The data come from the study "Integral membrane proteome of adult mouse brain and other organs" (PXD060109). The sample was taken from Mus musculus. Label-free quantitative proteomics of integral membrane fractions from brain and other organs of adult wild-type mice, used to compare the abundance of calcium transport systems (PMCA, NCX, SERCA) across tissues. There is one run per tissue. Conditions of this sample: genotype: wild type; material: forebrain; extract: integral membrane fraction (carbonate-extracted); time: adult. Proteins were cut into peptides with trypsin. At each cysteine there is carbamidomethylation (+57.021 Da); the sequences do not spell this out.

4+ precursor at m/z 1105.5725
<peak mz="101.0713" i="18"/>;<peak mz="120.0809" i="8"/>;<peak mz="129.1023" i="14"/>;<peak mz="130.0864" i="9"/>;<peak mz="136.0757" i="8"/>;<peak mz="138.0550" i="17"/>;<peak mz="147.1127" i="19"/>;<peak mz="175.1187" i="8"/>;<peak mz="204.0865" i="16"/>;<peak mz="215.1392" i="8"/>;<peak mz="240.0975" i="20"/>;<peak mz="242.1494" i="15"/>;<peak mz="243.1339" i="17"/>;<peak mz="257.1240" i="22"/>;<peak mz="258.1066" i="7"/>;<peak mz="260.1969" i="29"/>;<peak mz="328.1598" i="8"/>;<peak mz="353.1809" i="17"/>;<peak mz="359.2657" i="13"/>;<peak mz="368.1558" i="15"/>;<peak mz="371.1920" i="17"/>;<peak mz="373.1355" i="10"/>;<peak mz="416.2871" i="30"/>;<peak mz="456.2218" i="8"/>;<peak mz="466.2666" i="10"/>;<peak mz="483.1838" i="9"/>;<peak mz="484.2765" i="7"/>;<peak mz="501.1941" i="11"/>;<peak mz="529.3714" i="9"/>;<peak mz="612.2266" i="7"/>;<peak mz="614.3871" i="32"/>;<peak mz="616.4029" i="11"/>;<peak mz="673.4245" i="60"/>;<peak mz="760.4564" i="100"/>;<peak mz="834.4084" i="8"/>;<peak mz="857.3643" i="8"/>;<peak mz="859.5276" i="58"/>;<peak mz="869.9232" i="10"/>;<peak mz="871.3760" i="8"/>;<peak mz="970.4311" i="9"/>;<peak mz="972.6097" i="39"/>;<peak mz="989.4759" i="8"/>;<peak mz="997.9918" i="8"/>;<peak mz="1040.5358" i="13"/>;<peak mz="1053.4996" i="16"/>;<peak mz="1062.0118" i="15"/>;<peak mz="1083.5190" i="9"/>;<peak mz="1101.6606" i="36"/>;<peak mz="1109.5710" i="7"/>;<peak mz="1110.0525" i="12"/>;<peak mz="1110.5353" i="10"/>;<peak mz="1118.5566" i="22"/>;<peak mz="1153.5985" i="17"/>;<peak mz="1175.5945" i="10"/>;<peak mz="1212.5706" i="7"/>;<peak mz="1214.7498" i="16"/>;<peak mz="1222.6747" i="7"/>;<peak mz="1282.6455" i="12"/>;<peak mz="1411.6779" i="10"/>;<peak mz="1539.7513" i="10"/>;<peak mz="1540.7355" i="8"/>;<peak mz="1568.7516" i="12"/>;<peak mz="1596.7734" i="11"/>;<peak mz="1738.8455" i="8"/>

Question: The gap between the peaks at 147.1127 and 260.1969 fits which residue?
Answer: The spacing comes out at 113.0842. That corresponds to leucine or isoleucine (L/I), residue mass 113.0841.

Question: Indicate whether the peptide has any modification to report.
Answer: The answer is no.

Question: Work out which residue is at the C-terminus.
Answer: K, lysine.

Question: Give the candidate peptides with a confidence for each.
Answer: ELQLANSHFIEEQQAQQQLIVEQQDEQLELVSGSIGVLK (confident)

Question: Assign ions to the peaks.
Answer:
* 101.0713 = immonium Q
* 120.0809 = immonium F
* 129.1023 = y1-H2O
* 130.0864 = y1-NH3
* 147.1127 = y1
* 215.1392 = a2
* 240.0975 = int(EQ-H2O)
* 242.1494 = int(LQ)
* 243.1339 = b2
* 257.1240 = int(QQ)
* 258.1066 = int(EQ)
* 260.1969 = y2
* 328.1598 = int(QQA)
* 353.1809 = b3-H2O
* 359.2657 = y3
* 371.1920 = b3
* 373.1355 = int(QDE)
* 416.2871 = y4
* 456.2218 = int(QQAQ)
* 466.2666 = b4-H2O
* 484.2765 = b4
* 501.1941 = int(EQQD)
* 529.3714 = y5
* 616.4029 = y6
* 673.4245 = y7
* 760.4564 = y8
* 834.4084 = b14^2
* 859.5276 = y9
* 869.9232 = b15^2
* 972.6097 = y10
* 989.4759 = b17-NH3^2
* 997.9918 = b17^2
* 1053.4996 = b18-NH3^2
* 1062.0118 = b18^2
* 1101.6606 = y11
* 1118.5566 = b19^2
* 1153.5985 = b10
* 1282.6455 = b11
* 1411.6779 = b12
* 1539.7513 = b13
* 1738.8455 = b15